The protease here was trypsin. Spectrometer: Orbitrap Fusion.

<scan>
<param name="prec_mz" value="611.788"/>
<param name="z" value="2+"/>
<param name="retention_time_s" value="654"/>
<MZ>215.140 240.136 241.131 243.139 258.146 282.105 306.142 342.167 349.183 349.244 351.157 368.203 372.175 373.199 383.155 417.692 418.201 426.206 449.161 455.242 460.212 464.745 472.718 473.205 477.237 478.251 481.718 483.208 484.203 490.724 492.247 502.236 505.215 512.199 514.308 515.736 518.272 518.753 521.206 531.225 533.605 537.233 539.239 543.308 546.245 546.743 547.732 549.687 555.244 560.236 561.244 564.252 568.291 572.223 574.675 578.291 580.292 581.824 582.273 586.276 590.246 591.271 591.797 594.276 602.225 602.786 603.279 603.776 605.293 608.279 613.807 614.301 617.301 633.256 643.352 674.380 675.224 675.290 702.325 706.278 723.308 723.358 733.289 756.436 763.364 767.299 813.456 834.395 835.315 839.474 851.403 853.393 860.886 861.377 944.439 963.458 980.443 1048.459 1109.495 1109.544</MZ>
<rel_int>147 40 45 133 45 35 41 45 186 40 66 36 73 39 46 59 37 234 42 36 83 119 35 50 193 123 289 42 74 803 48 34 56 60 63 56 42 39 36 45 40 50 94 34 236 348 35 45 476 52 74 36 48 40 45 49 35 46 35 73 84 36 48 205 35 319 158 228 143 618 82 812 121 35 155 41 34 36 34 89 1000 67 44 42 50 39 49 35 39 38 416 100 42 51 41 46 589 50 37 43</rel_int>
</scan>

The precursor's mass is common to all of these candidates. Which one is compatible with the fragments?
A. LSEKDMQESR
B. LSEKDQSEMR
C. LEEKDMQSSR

LEEKDMQSSR, candidate C. For the b and y ions, the match counts are 3 for A, 3 for B and 12 for C.

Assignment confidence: secure
Fragment assignments: 349.183 y3; 477.237 y4; 608.279 y5; 723.308 y6; 851.403 y7; 426.206 y7++; 980.443 y8; 490.724 y8++; 1109.495 y9; 555.244 y9++; 372.175 b3; 1048.459 b9; 460.212 y4-NH3; 706.278 y6-NH3; 417.692 y7-NH3++; 481.718 y8-H2O++; 546.245 y9-H2O++; 215.140 a2; 602.786 p-H2O++; 603.279 p-NH3++; 240.136 EK-H2O internal; 258.146 EK internal; 603.776 p-NH3++ 13C